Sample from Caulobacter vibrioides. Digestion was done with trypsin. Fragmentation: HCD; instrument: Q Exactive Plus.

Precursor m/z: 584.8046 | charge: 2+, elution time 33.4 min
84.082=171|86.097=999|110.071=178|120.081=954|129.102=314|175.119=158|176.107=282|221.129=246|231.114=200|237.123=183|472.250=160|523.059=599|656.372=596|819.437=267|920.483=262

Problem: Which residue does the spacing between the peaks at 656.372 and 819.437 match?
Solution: gap=163.065; residue=tyrosine (Y); residue mass=163.063

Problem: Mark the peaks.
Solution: 175.12 y1, 472.25 y4, 656.37 y6, 819.44 y7, 920.48 y8, 231.11 b2-H2O, 221.13 a2, 86.10 Imm-L/I, 120.08 Imm-F

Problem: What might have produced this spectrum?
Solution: FTTYAIEAPR
Conf.: 0.99
Runners-up: nothing close

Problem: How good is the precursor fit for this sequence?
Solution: We calculate m/z 584.8035, so the error is +1.9 ppm.

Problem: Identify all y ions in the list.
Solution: y1, y4, y6, y7 and y8.